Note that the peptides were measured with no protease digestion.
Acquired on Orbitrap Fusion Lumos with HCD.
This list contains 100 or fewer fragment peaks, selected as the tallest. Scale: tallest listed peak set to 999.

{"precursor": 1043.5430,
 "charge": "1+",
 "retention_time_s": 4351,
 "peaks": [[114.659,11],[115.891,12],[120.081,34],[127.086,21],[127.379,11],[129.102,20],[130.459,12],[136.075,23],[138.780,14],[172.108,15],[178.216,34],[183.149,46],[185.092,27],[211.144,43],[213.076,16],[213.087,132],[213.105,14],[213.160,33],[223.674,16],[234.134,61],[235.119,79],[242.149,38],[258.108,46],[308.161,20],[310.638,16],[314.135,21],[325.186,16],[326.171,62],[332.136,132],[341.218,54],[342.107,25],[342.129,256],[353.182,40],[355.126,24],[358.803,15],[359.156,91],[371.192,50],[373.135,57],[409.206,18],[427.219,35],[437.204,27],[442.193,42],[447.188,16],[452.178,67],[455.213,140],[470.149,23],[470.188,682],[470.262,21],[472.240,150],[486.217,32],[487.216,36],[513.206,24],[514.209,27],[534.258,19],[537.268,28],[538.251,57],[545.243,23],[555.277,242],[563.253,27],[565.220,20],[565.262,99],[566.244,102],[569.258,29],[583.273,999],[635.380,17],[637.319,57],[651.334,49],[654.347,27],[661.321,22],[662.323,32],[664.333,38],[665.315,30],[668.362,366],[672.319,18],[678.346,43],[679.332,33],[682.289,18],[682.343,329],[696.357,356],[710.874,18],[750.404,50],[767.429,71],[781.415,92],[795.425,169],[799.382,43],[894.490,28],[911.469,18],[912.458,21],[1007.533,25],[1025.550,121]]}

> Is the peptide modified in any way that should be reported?
No, nothing to report.

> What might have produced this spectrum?
IPDEQIVVM, 99%

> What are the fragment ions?
b5 583.273
internal PDEQ 470.188
a6 668.362
b6 696.357
internal PDEQIV 682.343
internal PDE 342.129
a5 555.277
b7 795.425
b4 455.213
b5-NH3 566.244
b5-H2O 565.262
a7 767.429
b3 326.171
internal DEQ 373.135
internal QIV 341.218
internal EQI 371.192
a2 183.149
b2 211.144
b6-H2O 678.346
internal EQI-H2O 353.182
a4 427.219
b6-NH3 679.332
internal DEQI 486.217
b8 894.490
b4-H2O 437.204
internal DEQ-H2O 355.126
internal EQIV 470.262